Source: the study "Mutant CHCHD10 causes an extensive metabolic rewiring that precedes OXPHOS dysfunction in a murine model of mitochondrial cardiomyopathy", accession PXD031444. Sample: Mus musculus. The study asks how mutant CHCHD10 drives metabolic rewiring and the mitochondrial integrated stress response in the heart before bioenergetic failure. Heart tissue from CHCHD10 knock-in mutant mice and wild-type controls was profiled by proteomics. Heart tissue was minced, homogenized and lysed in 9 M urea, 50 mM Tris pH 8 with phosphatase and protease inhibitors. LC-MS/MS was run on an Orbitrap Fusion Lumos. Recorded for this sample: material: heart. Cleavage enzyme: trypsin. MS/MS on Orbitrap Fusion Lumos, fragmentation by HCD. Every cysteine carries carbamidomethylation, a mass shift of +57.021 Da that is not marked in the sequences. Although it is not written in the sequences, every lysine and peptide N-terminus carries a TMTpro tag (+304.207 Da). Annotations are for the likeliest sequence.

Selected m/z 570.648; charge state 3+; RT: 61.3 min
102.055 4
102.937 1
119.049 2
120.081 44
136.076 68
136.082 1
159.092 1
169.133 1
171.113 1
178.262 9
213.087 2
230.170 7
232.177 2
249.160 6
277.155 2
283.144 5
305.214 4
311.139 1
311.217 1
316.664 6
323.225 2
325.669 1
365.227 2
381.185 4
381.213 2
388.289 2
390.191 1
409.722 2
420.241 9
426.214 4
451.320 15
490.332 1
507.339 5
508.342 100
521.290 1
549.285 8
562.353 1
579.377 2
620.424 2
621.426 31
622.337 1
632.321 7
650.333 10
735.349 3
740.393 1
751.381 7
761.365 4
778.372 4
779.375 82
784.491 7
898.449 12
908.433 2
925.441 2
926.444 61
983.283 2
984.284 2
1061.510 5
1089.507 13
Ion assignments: {"102.055": "Imm-E", "120.081": "Imm-F", "136.076": "Imm-Y", "171.113": "internal LG", "249.160": "internal YL-CO", "277.155": "internal YL", "283.144": "internal FY-CO", "305.214": "whole tag", "311.139": "internal FY", "311.217": "y3++", "420.241": "b1", "451.320": "y1", "490.332": "y2-H2O", "508.342": "y2", "521.290": "a2", "549.285": "b2", "621.426": "y3", "622.337": "a3", "632.321": "b3-H2O", "650.333": "b3", "751.381": "a4", "761.365": "b4-H2O", "779.375": "b4", "784.491": "y4", "898.449": "a5", "908.433": "b5-H2O", "926.444": "b5", "1061.510": "a6", "1089.507": "b6"}
Candidate peptides:
#1 DETEFYLGK - very strong
PTMs: only the fixed ones | Elemental formula: C66[13C]14H122N12[15N]4O24 | Calculated monoisotopic mass: 1708.9169 Da | Matched intensity: 87% | Bond coverage: 8 of 8 | Protein's organism: Mus musculus | Stretches of unproven order: none